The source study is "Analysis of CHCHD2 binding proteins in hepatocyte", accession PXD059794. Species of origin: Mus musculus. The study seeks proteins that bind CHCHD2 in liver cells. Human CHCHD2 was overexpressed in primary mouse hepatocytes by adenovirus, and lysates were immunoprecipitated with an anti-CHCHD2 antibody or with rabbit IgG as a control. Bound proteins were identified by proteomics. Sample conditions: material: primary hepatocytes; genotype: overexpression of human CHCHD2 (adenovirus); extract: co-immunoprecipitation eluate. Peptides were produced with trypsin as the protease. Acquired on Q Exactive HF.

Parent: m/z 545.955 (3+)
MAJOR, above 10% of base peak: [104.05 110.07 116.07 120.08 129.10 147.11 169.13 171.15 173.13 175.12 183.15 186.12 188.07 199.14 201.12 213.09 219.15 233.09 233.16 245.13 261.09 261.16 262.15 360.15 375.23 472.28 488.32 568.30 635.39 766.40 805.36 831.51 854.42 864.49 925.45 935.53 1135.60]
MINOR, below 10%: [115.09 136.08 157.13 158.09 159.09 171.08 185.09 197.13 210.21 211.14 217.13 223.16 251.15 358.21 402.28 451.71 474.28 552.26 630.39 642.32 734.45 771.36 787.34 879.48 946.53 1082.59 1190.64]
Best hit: MEGKPFDPVFILSR
How sure: very strong
Runners-up: none
Chemical formula: C76H118N18O20S
Precursor neutral mass: 1634.843 Da
Residues the ladder does not order: M1-E2, G3-K4, P5-F6
Assigned peaks: 175.12 y1 | 262.15 y2 | 375.23 y3 | 488.32 y4 | 635.39 y5 | 734.45 y6 | 831.51 y7 | 946.53 y8 | 1190.64 y10 | 261.09 b2 | 805.36 b7 | 451.71 b8^2 | 158.09 y1-NH3 | 245.13 y2-NH3 | 358.21 y3-NH3 | 787.34 b7-H2O | 233.09 a2 | 169.13 internal PV-CO | 173.13 internal LS-CO | 185.09 internal DP-CO | 186.12 internal GK | 197.13 internal PV | 201.12 internal LS | 213.09 internal DP | 233.16 internal FI-CO | 261.16 internal FI | 360.15 internal PFD | 104.05 Imm-M | 120.08 Imm-F